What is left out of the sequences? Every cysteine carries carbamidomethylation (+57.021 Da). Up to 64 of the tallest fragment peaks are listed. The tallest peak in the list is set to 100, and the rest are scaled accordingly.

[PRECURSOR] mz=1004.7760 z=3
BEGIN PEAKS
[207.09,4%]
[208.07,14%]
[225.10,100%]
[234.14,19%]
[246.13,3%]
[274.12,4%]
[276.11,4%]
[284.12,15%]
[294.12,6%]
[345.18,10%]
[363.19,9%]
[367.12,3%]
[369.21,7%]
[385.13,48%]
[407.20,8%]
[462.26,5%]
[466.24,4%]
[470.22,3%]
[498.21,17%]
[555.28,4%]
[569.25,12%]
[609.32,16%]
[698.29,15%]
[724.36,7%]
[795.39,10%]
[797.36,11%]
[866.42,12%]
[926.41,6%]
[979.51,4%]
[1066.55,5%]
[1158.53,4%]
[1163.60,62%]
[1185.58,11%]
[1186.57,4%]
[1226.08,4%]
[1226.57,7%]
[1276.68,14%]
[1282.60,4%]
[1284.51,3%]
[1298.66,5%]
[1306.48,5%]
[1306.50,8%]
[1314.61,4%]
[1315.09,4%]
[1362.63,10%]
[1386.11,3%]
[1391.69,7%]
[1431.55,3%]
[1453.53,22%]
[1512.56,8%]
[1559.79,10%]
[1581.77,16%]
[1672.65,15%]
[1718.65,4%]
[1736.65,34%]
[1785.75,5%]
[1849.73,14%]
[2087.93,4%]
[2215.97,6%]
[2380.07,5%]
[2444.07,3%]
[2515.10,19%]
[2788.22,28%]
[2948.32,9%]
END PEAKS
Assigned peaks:
m/z 234.14: y2 +SK
m/z 363.19: y3 +E
m/z 462.26: y4 +V
m/z 609.32: y5 +F
m/z 724.36: y6 +D
m/z 795.39: y7 +A
m/z 866.42: y8 +A
m/z 979.51: y9 +L
m/z 1066.55: y10 +S
m/z 1163.60: y11 +P
m/z 1276.68: y12 +L
m/z 1581.77: y15 +PAD(+21.98)
m/z 2215.97: y20
m/z 2444.07: y22 +EV
m/z 2515.10: y23 +A
m/z 2788.22: y25 +CI
m/z 225.10: b2 +SH
m/z 385.13: b3 +C
m/z 498.21: b4 +I
m/z 569.25: b5 +A
m/z 698.29: b6 +E
m/z 797.36: b7 +V
m/z 926.41: b8 +E
m/z 1284.51: b11 +NDE
m/z 1431.55: b12 +M(+15.99)
m/z 1736.65: b15 +PAD(+21.98)
m/z 1849.73: b16 +L
m/z 345.18: y3-H2O
m/z 2380.07: y22-CH4SO
m/z 1386.11: y25-NH3++
m/z 207.09: b2-H2O
m/z 367.12: b3-H2O
m/z 1672.65: b15-CH4SO
m/z 1718.65: b15-H2O
m/z 470.22: a4
m/z 246.13: internal-CI-CO
m/z 274.12: internal-CI
m/z 369.21: internal-PSLA
m/z 555.28: internal-PSLAAD
Proposed sequence: SHCIAEVENDEM(+15.99)PADLPSLAADFVESK plus a sodium ion in place of a proton (+21.982 Da), site not determined
Chance of being right: 0.90
Protein: Albumin (ALB, P02768)
Location: 311-337
Species: Homo sapiens

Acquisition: The sample was taken from Homo sapiens. The peptides come from proteins digested with trypsin. The mass spectrometer was Q Exactive. These are deconvoluted peaks, so an ion of higher charge, the precursor included, can appear at its 1+ m/z.